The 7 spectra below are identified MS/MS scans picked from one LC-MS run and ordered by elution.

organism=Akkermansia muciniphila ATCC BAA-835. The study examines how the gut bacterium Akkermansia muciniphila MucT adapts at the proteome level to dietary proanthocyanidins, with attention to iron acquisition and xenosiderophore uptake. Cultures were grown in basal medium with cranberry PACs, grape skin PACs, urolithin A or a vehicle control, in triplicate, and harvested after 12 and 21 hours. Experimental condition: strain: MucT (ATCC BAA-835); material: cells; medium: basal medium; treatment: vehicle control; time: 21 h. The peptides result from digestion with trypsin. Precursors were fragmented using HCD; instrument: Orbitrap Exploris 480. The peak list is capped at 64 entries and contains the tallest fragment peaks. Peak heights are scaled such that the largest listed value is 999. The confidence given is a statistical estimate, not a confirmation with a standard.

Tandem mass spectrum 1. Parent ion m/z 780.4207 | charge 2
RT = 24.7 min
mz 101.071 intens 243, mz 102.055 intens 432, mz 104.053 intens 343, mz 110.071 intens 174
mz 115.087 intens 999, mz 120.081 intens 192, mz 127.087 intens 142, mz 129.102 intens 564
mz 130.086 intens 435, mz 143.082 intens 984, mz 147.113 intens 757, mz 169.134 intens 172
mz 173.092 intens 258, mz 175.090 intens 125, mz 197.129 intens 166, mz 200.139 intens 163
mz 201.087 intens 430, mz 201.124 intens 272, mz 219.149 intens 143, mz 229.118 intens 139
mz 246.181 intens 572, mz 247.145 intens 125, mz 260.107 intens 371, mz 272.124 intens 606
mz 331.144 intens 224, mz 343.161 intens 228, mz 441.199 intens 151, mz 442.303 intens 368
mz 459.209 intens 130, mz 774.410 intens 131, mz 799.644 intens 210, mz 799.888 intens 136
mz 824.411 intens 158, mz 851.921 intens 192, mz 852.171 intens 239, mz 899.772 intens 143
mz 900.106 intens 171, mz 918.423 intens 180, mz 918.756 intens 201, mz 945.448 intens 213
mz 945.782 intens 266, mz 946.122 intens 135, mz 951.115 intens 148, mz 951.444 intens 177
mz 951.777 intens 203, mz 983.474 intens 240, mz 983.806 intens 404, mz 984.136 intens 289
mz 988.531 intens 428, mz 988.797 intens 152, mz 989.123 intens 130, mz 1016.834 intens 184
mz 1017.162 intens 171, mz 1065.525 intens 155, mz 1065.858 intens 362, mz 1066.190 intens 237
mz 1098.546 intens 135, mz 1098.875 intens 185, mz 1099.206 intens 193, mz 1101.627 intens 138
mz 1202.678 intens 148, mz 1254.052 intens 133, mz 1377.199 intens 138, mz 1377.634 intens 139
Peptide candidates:
- DIETITIDREVQK | 90%
- DIETITIDREQVK | 5%
Modified residues: none; Elemental formula: C66H114N18O25; Protein match: Argininosuccinate synthase (argG, B2UP27); Taxon: Akkermansia muciniphila; Observed mass: 1558.827 Da
Explained peaks (first sequence):
mz 101.071 intens 243 [immonium Q], mz 102.055 intens 432 [immonium E], mz 104.053 intens 343 [none], mz 110.071 intens 174 [none]
mz 115.087 intens 999 [none], mz 120.081 intens 192 [none], mz 127.087 intens 142 [none], mz 129.102 intens 564 [y1-H2O]
mz 130.086 intens 435 [y1-NH3], mz 143.082 intens 984 [none], mz 147.113 intens 757 [y1], mz 169.134 intens 172 [none]
mz 173.092 intens 258 [none], mz 175.090 intens 125 [none], mz 197.129 intens 166 [none], mz 200.139 intens 163 [none]
mz 201.087 intens 430 [none], mz 201.124 intens 272 [a2], mz 219.149 intens 143 [none], mz 229.118 intens 139 [b2]
mz 246.181 intens 572 [none], mz 247.145 intens 125 [none], mz 260.107 intens 371 [none], mz 272.124 intens 606 [none]
mz 331.144 intens 224 [none], mz 343.161 intens 228 [none], mz 441.199 intens 151 [b4-H2O], mz 442.303 intens 368 [none]
mz 459.209 intens 130 [b4], mz 774.410 intens 131 [y6], mz 799.644 intens 210 [none], mz 799.888 intens 136 [none]
mz 824.411 intens 158 [none], mz 851.921 intens 192 [none], mz 852.171 intens 239 [none], mz 899.772 intens 143 [none]
mz 900.106 intens 171 [none], mz 918.423 intens 180 [none], mz 918.756 intens 201 [none], mz 945.448 intens 213 [none]
mz 945.782 intens 266 [none], mz 946.122 intens 135 [none], mz 951.115 intens 148 [none], mz 951.444 intens 177 [none]
mz 951.777 intens 203 [none], mz 983.474 intens 240 [none], mz 983.806 intens 404 [none], mz 984.136 intens 289 [none]
mz 988.531 intens 428 [none], mz 988.797 intens 152 [none], mz 989.123 intens 130 [none], mz 1016.834 intens 184 [none]
mz 1017.162 intens 171 [none], mz 1065.525 intens 155 [none], mz 1065.858 intens 362 [none], mz 1066.190 intens 237 [none]
mz 1098.546 intens 135 [none], mz 1098.875 intens 185 [none], mz 1099.206 intens 193 [none], mz 1101.627 intens 138 [y9]
mz 1202.678 intens 148 [y10], mz 1254.052 intens 133 [none], mz 1377.199 intens 138 [none], mz 1377.634 intens 139 [none]

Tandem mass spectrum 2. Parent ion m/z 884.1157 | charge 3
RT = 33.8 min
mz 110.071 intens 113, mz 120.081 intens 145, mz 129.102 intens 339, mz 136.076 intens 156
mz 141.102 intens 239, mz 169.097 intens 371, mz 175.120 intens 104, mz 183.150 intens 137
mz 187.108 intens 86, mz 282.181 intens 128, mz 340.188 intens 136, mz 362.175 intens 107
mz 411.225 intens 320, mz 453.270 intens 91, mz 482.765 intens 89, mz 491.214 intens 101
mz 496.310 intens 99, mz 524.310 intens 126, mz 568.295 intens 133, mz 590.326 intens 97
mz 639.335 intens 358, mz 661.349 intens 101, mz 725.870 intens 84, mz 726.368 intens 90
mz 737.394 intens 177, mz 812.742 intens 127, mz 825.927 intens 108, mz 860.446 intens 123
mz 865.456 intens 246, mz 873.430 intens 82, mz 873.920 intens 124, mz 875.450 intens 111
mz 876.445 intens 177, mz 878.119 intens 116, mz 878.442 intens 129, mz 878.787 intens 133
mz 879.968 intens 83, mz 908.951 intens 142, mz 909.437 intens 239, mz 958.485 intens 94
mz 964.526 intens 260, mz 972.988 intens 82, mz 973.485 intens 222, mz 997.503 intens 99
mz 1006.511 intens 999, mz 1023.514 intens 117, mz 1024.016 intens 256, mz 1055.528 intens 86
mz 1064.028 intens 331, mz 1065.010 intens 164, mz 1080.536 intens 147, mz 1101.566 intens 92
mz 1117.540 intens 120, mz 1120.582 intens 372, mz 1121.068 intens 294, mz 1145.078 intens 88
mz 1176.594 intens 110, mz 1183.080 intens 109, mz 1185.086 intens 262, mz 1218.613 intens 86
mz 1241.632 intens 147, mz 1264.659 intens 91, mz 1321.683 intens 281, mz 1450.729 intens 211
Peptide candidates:
- APIELDPYTTVEGGSGVVQFTKEGR | 99%
Modified residues: none; Elemental formula: C117H184N30O40; Protein match: starch synthase (Amuc_1869, B2UN72); Taxon: Akkermansia muciniphila; Observed mass: 2649.325 Da
Explained peaks:
mz 110.071 intens 113 [none], mz 120.081 intens 145 [immonium F], mz 129.102 intens 339 [none], mz 136.076 intens 156 [immonium Y]
mz 141.102 intens 239 [a2], mz 169.097 intens 371 [b2], mz 175.120 intens 104 [y1], mz 183.150 intens 137 [none]
mz 187.108 intens 86 [none], mz 282.181 intens 128 [b3], mz 340.188 intens 136 [internal-PIE], mz 362.175 intens 107 [internal-PYT]
mz 411.225 intens 320 [b4], mz 453.270 intens 91 [internal-PIEL], mz 482.765 intens 89 [y8²⁺], mz 491.214 intens 101 [none]
mz 496.310 intens 99 [a5], mz 524.310 intens 126 [b5], mz 568.295 intens 133 [internal-PIELD], mz 590.326 intens 97 [y5]
mz 639.335 intens 358 [b6], mz 661.349 intens 101 [y13²⁺], mz 725.870 intens 84 [y14²⁺], mz 726.368 intens 90 [y14²⁺+i]
mz 737.394 intens 177 [y6], mz 812.742 intens 127 [none], mz 825.927 intens 108 [y16²⁺], mz 860.446 intens 123 [none]
mz 865.456 intens 246 [y7], mz 873.430 intens 82 [none], mz 873.920 intens 124 [none], mz 875.450 intens 111 [none]
mz 876.445 intens 177 [y17²⁺], mz 878.119 intens 116 [parent-H2O³⁺], mz 878.442 intens 129 [parent-NH3³⁺], mz 878.787 intens 133 [none]
mz 879.968 intens 83 [none], mz 908.951 intens 142 [none], mz 909.437 intens 239 [none], mz 958.485 intens 94 [none]
mz 964.526 intens 260 [y8], mz 972.988 intens 82 [none], mz 973.485 intens 222 [none], mz 997.503 intens 99 [y19-H2O²⁺]
mz 1006.511 intens 999 [y19²⁺], mz 1023.514 intens 117 [none], mz 1024.016 intens 256 [none], mz 1055.528 intens 86 [none]
mz 1064.028 intens 331 [y20²⁺], mz 1065.010 intens 164 [none], mz 1080.536 intens 147 [none], mz 1101.566 intens 92 [none]
mz 1117.540 intens 120 [none], mz 1120.582 intens 372 [none], mz 1121.068 intens 294 [none], mz 1145.078 intens 88 [none]
mz 1176.594 intens 110 [none], mz 1183.080 intens 109 [none], mz 1185.086 intens 262 [y22²⁺], mz 1218.613 intens 86 [none]
mz 1241.632 intens 147 [y23²⁺], mz 1264.659 intens 91 [y12], mz 1321.683 intens 281 [y13], mz 1450.729 intens 211 [y14]

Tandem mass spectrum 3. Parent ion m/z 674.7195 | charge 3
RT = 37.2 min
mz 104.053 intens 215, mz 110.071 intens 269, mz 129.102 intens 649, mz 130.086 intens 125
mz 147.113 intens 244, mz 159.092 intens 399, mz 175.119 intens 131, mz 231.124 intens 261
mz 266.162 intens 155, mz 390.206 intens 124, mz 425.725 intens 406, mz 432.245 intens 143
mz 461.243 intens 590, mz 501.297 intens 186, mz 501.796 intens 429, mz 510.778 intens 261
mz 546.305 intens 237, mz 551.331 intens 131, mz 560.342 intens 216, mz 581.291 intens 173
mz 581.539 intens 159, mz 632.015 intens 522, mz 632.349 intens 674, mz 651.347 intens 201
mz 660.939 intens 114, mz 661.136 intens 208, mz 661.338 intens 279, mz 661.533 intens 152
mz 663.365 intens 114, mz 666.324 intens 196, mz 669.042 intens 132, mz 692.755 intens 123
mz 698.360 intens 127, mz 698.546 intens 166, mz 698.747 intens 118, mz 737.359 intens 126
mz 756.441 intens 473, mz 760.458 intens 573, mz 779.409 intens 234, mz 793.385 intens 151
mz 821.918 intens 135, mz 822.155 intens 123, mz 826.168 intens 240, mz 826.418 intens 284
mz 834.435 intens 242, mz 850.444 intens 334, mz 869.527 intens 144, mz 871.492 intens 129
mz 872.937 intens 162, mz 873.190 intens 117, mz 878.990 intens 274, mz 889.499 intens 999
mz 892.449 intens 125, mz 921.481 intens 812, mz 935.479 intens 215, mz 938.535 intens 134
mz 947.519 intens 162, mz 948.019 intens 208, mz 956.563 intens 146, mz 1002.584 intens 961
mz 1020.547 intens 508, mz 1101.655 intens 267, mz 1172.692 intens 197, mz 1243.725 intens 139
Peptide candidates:
- KHAEEALAAVLESIKEGVK | 90%
Modified residues: none; Elemental formula: C89H152N24O29; Protein match: Histone family protein DNA-binding protein (Amuc_1896, B2UNJ4); Taxon: Akkermansia muciniphila; Observed mass: 2021.137 Da
Explained peaks:
mz 104.053 intens 215 [none], mz 110.071 intens 269 [immonium H], mz 129.102 intens 649 [y1-H2O], mz 130.086 intens 125 [y1-NH3]
mz 147.113 intens 244 [y1], mz 159.092 intens 399 [none], mz 175.119 intens 131 [none], mz 231.124 intens 261 [none]
mz 266.162 intens 155 [b2], mz 390.206 intens 124 [b7²⁺], mz 425.725 intens 406 [b8²⁺], mz 432.245 intens 143 [y4]
mz 461.243 intens 590 [b9²⁺], mz 501.297 intens 186 [none], mz 501.796 intens 429 [y9²⁺], mz 510.778 intens 261 [b10²⁺]
mz 546.305 intens 237 [none], mz 551.331 intens 131 [y10²⁺], mz 560.342 intens 216 [y5], mz 581.291 intens 173 [none]
mz 581.539 intens 159 [none], mz 632.015 intens 522 [y18³⁺], mz 632.349 intens 674 [y18³⁺+i], mz 651.347 intens 201 [none]
mz 660.939 intens 114 [none], mz 661.136 intens 208 [none], mz 661.338 intens 279 [none], mz 661.533 intens 152 [none]
mz 663.365 intens 114 [none], mz 666.324 intens 196 [b6], mz 669.042 intens 132 [parent-NH3³⁺], mz 692.755 intens 123 [none]
mz 698.360 intens 127 [none], mz 698.546 intens 166 [none], mz 698.747 intens 118 [none], mz 737.359 intens 126 [none]
mz 756.441 intens 473 [none], mz 760.458 intens 573 [y7], mz 779.409 intens 234 [b7], mz 793.385 intens 151 [none]
mz 821.918 intens 135 [none], mz 822.155 intens 123 [none], mz 826.168 intens 240 [none], mz 826.418 intens 284 [none]
mz 834.435 intens 242 [none], mz 850.444 intens 334 [b8], mz 869.527 intens 144 [none], mz 871.492 intens 129 [y8-H2O]
mz 872.937 intens 162 [none], mz 873.190 intens 117 [none], mz 878.990 intens 274 [y17²⁺], mz 889.499 intens 999 [y8]
mz 892.449 intens 125 [none], mz 921.481 intens 812 [b9], mz 935.479 intens 215 [none], mz 938.535 intens 134 [none]
mz 947.519 intens 162 [y18²⁺], mz 948.019 intens 208 [y18²⁺+i], mz 956.563 intens 146 [none], mz 1002.584 intens 961 [y9]
mz 1020.547 intens 508 [b10], mz 1101.655 intens 267 [y10], mz 1172.692 intens 197 [y11], mz 1243.725 intens 139 [y12]

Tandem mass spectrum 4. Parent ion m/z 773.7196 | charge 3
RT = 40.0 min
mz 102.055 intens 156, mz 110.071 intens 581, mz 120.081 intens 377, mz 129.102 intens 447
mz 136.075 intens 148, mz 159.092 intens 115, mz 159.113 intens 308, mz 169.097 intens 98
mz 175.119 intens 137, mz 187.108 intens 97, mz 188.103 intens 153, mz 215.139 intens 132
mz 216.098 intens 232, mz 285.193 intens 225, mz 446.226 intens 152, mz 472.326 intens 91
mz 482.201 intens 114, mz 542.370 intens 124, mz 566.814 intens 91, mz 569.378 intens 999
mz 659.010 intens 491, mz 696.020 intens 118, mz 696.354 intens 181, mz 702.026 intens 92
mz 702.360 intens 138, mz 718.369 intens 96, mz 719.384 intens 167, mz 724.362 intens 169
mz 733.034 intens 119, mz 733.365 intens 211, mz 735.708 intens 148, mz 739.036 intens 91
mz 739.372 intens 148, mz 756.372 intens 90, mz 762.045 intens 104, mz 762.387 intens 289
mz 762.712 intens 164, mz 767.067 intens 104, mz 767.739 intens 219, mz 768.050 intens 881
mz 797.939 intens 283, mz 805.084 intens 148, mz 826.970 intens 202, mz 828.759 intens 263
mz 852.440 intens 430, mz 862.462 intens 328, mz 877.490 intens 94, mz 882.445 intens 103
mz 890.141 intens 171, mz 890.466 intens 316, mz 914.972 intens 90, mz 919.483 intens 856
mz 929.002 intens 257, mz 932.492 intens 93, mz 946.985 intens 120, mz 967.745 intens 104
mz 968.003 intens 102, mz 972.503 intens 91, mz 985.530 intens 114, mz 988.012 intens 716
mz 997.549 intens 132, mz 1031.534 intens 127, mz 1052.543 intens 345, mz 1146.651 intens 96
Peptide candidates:
- NTEHNEAAALRDYLLQRFAS | 90%
Modified residues: none; Elemental formula: C100H155N31O33; Protein match: DUF488 domain-containing protein (Amuc_0089, B2ULP0); Taxon: Akkermansia muciniphila; Observed mass: 2318.137 Da
Explained peaks:
mz 102.055 intens 156 [immonium E], mz 110.071 intens 581 [immonium H], mz 120.081 intens 377 [immonium F], mz 129.102 intens 447 [none]
mz 136.075 intens 148 [immonium Y], mz 159.092 intens 115 [none], mz 159.113 intens 308 [none], mz 169.097 intens 98 [none]
mz 175.119 intens 137 [none], mz 187.108 intens 97 [none], mz 188.103 intens 153 [a2], mz 215.139 intens 132 [none]
mz 216.098 intens 232 [b2], mz 285.193 intens 225 [none], mz 446.226 intens 152 [none], mz 472.326 intens 91 [none]
mz 482.201 intens 114 [b4], mz 542.370 intens 124 [none], mz 566.814 intens 91 [none], mz 569.378 intens 999 [none]
mz 659.010 intens 491 [y17³⁺], mz 696.020 intens 118 [none], mz 696.354 intens 181 [none], mz 702.026 intens 92 [y18³⁺]
mz 702.360 intens 138 [y18³⁺+i], mz 718.369 intens 96 [none], mz 719.384 intens 167 [none], mz 724.362 intens 169 [none]
mz 733.034 intens 119 [none], mz 733.365 intens 211 [none], mz 735.708 intens 148 [y19³⁺], mz 739.036 intens 91 [none]
mz 739.372 intens 148 [none], mz 756.372 intens 90 [none], mz 762.045 intens 104 [none], mz 762.387 intens 289 [none]
mz 762.712 intens 164 [none], mz 767.067 intens 104 [none], mz 767.739 intens 219 [none], mz 768.050 intens 881 [parent-NH3³⁺]
mz 797.939 intens 283 [y14²⁺], mz 805.084 intens 148 [none], mz 826.970 intens 202 [none], mz 828.759 intens 263 [none]
mz 852.440 intens 430 [none], mz 862.462 intens 328 [y15²⁺], mz 877.490 intens 94 [none], mz 882.445 intens 103 [none]
mz 890.141 intens 171 [none], mz 890.466 intens 316 [none], mz 914.972 intens 90 [none], mz 919.483 intens 856 [y16²⁺]
mz 929.002 intens 257 [none], mz 932.492 intens 93 [none], mz 946.985 intens 120 [none], mz 967.745 intens 104 [none]
mz 968.003 intens 102 [none], mz 972.503 intens 91 [none], mz 985.530 intens 114 [none], mz 988.012 intens 716 [y17²⁺]
mz 997.549 intens 132 [y8], mz 1031.534 intens 127 [none], mz 1052.543 intens 345 [y18²⁺], mz 1146.651 intens 96 [none]

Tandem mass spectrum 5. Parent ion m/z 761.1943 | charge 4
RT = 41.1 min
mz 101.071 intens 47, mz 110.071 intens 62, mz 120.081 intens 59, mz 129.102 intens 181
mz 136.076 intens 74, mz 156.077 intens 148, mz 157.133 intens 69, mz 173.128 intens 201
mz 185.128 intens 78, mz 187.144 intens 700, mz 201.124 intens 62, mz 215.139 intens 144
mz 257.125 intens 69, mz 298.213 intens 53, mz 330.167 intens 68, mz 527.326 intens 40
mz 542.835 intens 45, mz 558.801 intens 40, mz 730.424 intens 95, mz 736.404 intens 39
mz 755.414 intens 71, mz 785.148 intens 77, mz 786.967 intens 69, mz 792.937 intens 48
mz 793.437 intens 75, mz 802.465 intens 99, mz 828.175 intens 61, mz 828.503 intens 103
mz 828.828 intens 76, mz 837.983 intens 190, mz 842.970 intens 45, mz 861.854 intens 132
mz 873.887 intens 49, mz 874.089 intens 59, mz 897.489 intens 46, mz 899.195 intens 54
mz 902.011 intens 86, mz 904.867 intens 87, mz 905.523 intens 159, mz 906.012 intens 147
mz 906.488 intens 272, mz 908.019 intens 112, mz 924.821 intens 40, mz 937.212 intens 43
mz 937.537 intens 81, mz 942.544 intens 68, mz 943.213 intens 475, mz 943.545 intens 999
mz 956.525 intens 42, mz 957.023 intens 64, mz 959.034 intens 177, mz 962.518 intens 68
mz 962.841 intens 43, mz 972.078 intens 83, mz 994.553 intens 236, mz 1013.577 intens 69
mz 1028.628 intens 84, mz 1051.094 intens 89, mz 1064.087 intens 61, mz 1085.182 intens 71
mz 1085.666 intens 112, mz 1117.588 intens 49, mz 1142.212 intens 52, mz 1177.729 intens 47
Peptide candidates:
- TLDETEALLLKNKIFIDRLQGVGVISR | 90%
Modified residues: none; Elemental formula: C136H233N37O41; Protein match: NADH-quinone oxidoreductase subunit D (nuoD, B2ULZ0); Taxon: Akkermansia muciniphila; Observed mass: 3040.748 Da
Explained peaks:
mz 101.071 intens 47 [immonium Q], mz 110.071 intens 62 [none], mz 120.081 intens 59 [immonium F], mz 129.102 intens 181 [none]
mz 136.076 intens 74 [none], mz 156.077 intens 148 [none], mz 157.133 intens 69 [none], mz 173.128 intens 201 [none]
mz 185.128 intens 78 [none], mz 187.144 intens 700 [a2], mz 201.124 intens 62 [none], mz 215.139 intens 144 [b2]
mz 257.125 intens 69 [none], mz 298.213 intens 53 [internal-ALL], mz 330.167 intens 68 [b3], mz 527.326 intens 40 [none]
mz 542.835 intens 45 [y10²⁺], mz 558.801 intens 40 [none], mz 730.424 intens 95 [y13²⁺], mz 736.404 intens 39 [none]
mz 755.414 intens 71 [none], mz 785.148 intens 77 [y21³⁺], mz 786.967 intens 69 [y14²⁺], mz 792.937 intens 48 [none]
mz 793.437 intens 75 [none], mz 802.465 intens 99 [none], mz 828.175 intens 61 [y22³⁺], mz 828.503 intens 103 [y22³⁺+i]
mz 828.828 intens 76 [none], mz 837.983 intens 190 [none], mz 842.970 intens 45 [none], mz 861.854 intens 132 [y23³⁺]
mz 873.887 intens 49 [none], mz 874.089 intens 59 [none], mz 897.489 intens 46 [none], mz 899.195 intens 54 [none]
mz 902.011 intens 86 [none], mz 904.867 intens 87 [y24³⁺], mz 905.523 intens 159 [none], mz 906.012 intens 147 [none]
mz 906.488 intens 272 [none], mz 908.019 intens 112 [none], mz 924.821 intens 40 [none], mz 937.212 intens 43 [none]
mz 937.537 intens 81 [none], mz 942.544 intens 68 [none], mz 943.213 intens 475 [y25³⁺], mz 943.545 intens 999 [y25³⁺+i]
mz 956.525 intens 42 [none], mz 957.023 intens 64 [none], mz 959.034 intens 177 [none], mz 962.518 intens 68 [none]
mz 962.841 intens 43 [none], mz 972.078 intens 83 [y17²⁺], mz 994.553 intens 236 [none], mz 1013.577 intens 69 [none]
mz 1028.628 intens 84 [y18²⁺], mz 1051.094 intens 89 [none], mz 1064.087 intens 61 [none], mz 1085.182 intens 71 [y19²⁺]
mz 1085.666 intens 112 [none], mz 1117.588 intens 49 [none], mz 1142.212 intens 52 [none], mz 1177.729 intens 47 [none]

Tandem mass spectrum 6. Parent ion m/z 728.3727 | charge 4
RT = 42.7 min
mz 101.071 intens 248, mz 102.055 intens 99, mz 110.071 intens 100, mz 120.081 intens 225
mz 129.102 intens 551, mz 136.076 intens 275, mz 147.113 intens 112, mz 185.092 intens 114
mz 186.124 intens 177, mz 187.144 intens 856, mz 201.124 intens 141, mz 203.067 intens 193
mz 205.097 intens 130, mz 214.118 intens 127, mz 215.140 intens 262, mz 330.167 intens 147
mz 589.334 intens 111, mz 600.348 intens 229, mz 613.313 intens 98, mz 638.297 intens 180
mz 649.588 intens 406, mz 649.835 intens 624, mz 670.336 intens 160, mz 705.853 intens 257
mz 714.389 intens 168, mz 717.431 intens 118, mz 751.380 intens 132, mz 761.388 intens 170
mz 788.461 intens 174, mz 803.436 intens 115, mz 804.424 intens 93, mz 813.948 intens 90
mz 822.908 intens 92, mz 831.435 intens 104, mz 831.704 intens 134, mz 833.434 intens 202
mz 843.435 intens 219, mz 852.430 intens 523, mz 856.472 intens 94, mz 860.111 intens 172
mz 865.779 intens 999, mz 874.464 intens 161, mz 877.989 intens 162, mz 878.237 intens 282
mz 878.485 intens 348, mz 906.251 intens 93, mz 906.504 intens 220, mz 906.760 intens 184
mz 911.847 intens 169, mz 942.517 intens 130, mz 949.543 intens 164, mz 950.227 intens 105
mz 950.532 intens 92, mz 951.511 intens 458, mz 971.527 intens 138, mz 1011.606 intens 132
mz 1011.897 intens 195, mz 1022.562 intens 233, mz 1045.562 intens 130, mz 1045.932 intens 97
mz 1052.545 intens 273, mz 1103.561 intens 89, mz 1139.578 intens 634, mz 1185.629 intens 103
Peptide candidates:
- SDIPSNEQIRTALDNAYAYAKTVQGGK | 90%
Modified residues: none; Elemental formula: C125H200N36O44; Protein match: Glutaminase (glsA, B2UL96); Taxon: Akkermansia muciniphila; Observed mass: 2909.462 Da
Explained peaks:
mz 101.071 intens 248 [immonium Q], mz 102.055 intens 99 [immonium E], mz 110.071 intens 100 [none], mz 120.081 intens 225 [none]
mz 129.102 intens 551 [y1-H2O], mz 136.076 intens 275 [immonium Y], mz 147.113 intens 112 [y1], mz 185.092 intens 114 [none]
mz 186.124 intens 177 [y2-H2O], mz 187.144 intens 856 [none], mz 201.124 intens 141 [none], mz 203.067 intens 193 [b2]
mz 205.097 intens 130 [none], mz 214.118 intens 127 [none], mz 215.140 intens 262 [none], mz 330.167 intens 147 [none]
mz 589.334 intens 111 [y6], mz 600.348 intens 229 [none], mz 613.313 intens 98 [none], mz 638.297 intens 180 [none]
mz 649.588 intens 406 [y24⁴⁺], mz 649.835 intens 624 [y24⁴⁺+i], mz 670.336 intens 160 [none], mz 705.853 intens 257 [none]
mz 714.389 intens 168 [none], mz 717.431 intens 118 [y7], mz 751.380 intens 132 [none], mz 761.388 intens 170 [none]
mz 788.461 intens 174 [y8], mz 803.436 intens 115 [none], mz 804.424 intens 93 [y22³⁺], mz 813.948 intens 90 [none]
mz 822.908 intens 92 [none], mz 831.435 intens 104 [none], mz 831.704 intens 134 [none], mz 833.434 intens 202 [y23³⁺]
mz 843.435 intens 219 [none], mz 852.430 intens 523 [none], mz 856.472 intens 94 [none], mz 860.111 intens 172 [none]
mz 865.779 intens 999 [y24³⁺], mz 874.464 intens 161 [none], mz 877.989 intens 162 [none], mz 878.237 intens 282 [none]
mz 878.485 intens 348 [none], mz 906.251 intens 93 [none], mz 906.504 intens 220 [none], mz 906.760 intens 184 [none]
mz 911.847 intens 169 [none], mz 942.517 intens 130 [none], mz 949.543 intens 164 [none], mz 950.227 intens 105 [none]
mz 950.532 intens 92 [none], mz 951.511 intens 458 [y9], mz 971.527 intens 138 [none], mz 1011.606 intens 132 [none]
mz 1011.897 intens 195 [none], mz 1022.562 intens 233 [y10], mz 1045.562 intens 130 [none], mz 1045.932 intens 97 [none]
mz 1052.545 intens 273 [none], mz 1103.561 intens 89 [none], mz 1139.578 intens 634 [none], mz 1185.629 intens 103 [y11]
Probably mixed in: FGISTVTISSWMK (2+, m/z 728.88): 205.097 -> b2 | 638.297 -> y5 | 751.380 -> y6 | 852.430 -> y7 | 1052.545 -> y9 | 1139.578 -> y10

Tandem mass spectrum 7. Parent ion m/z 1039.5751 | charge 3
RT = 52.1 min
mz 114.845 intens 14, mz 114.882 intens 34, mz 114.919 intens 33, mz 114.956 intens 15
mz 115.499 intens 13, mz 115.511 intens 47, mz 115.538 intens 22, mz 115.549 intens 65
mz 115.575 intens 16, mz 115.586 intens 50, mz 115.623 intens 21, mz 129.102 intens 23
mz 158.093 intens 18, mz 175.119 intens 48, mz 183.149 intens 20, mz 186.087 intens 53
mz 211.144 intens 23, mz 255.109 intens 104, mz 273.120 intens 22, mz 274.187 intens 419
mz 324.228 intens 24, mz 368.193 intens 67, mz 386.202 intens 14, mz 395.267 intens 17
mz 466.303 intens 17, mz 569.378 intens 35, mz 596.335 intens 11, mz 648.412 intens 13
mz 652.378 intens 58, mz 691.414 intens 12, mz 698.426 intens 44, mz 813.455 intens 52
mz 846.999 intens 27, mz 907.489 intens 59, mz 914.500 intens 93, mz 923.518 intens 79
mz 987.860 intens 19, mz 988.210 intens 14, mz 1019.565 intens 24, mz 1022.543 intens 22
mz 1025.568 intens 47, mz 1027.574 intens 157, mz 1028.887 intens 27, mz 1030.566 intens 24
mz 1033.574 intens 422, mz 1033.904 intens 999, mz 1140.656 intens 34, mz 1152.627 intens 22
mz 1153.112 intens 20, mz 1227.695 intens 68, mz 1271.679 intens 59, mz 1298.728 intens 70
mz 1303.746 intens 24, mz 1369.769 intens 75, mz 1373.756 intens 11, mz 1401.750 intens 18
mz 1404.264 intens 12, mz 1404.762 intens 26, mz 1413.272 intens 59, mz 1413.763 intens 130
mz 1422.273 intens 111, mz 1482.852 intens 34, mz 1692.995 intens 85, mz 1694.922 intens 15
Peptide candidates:
- AFPILRDLMVDRSALDRIIAAGGYIDVR | 90%
Modified residues: none; Elemental formula: C139H230N40O39S; Protein match: 4Fe-4S ferredoxin iron-sulfur binding domain protein (Amuc_0984, B2UQS8); Taxon: Akkermansia muciniphila; Observed mass: 3115.703 Da
Explained peaks:
mz 114.845 intens 14 [none], mz 114.882 intens 34 [none], mz 114.919 intens 33 [none], mz 114.956 intens 15 [none]
mz 115.499 intens 13 [none], mz 115.511 intens 47 [none], mz 115.538 intens 22 [none], mz 115.549 intens 65 [none]
mz 115.575 intens 16 [none], mz 115.586 intens 50 [none], mz 115.623 intens 21 [none], mz 129.102 intens 23 [none]
mz 158.093 intens 18 [y1-NH3], mz 175.119 intens 48 [y1], mz 183.149 intens 20 [internal-PI-CO], mz 186.087 intens 53 [internal-AGG]
mz 211.144 intens 23 [internal-PI], mz 255.109 intens 104 [none], mz 273.120 intens 22 [none], mz 274.187 intens 419 [y2]
mz 324.228 intens 24 [internal-PIL], mz 368.193 intens 67 [none], mz 386.202 intens 14 [none], mz 395.267 intens 17 [none]
mz 466.303 intens 17 [none], mz 569.378 intens 35 [none], mz 596.335 intens 11 [none], mz 648.412 intens 13 [none]
mz 652.378 intens 58 [y12²⁺], mz 691.414 intens 12 [none], mz 698.426 intens 44 [none], mz 813.455 intens 52 [b7]
mz 846.999 intens 27 [none], mz 907.489 intens 59 [b16²⁺], mz 914.500 intens 93 [none], mz 923.518 intens 79 [y17²⁺]
mz 987.860 intens 19 [none], mz 988.210 intens 14 [none], mz 1019.565 intens 24 [none], mz 1022.543 intens 22 [none]
mz 1025.568 intens 47 [none], mz 1027.574 intens 157 [none], mz 1028.887 intens 27 [none], mz 1030.566 intens 24 [y19²⁺]
mz 1033.574 intens 422 [parent-H2O³⁺], mz 1033.904 intens 999 [parent-NH3³⁺], mz 1140.656 intens 34 [none], mz 1152.627 intens 22 [y21²⁺]
mz 1153.112 intens 20 [none], mz 1227.695 intens 68 [none], mz 1271.679 intens 59 [b11], mz 1298.728 intens 70 [none]
mz 1303.746 intens 24 [y12], mz 1369.769 intens 75 [none], mz 1373.756 intens 11 [none], mz 1401.750 intens 18 [y13-NH3]
mz 1404.264 intens 12 [none], mz 1404.762 intens 26 [none], mz 1413.272 intens 59 [b26-H2O²⁺], mz 1413.763 intens 130 [b26-NH3²⁺]
mz 1422.273 intens 111 [b26²⁺], mz 1482.852 intens 34 [none], mz 1692.995 intens 85 [none], mz 1694.922 intens 15 [none]